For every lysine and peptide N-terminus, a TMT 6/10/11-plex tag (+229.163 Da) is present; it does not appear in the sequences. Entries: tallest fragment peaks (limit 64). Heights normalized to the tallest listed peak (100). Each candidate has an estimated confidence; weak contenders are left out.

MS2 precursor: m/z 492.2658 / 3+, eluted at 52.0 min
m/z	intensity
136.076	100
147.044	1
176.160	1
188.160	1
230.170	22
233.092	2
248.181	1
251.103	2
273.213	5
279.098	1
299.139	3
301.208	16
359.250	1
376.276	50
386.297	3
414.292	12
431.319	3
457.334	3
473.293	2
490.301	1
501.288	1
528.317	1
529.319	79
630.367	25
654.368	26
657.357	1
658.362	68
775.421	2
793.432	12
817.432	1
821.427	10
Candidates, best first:
#1 ALDEYYDK	near certain
Mods: only the fixed ones
Source protein: V-type proton ATPase catalytic subunit A isoform 1 (Vha68-1, P48602)
Precursor neutral mass: 1473.776 Da
Fragment annotation: immonium Y 136.076, intact tag 230.170, int(YD-CO) 251.103, a1 273.213, int(YD) 279.098, b1 301.208, y1-NH3 359.250, y1 376.276, a2 386.297, b2 414.292, y2-H2O 473.293, b3 529.319, a4 630.367, y3 654.368, b4 658.362, a5 793.432, y4 817.432, b5 821.427

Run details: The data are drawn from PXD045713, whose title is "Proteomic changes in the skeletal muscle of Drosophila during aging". Source organism: Drosophila melanogaster. The sample: run type: fraction series; strain: w1118; material: thorax (skeletal muscle), male; mixed conditions: age 1 week and 8 weeks; fraction: 8. Protein digestion was performed with trypsin. Spectra were acquired by HCD fragmentation; the instrument was Orbitrap Fusion.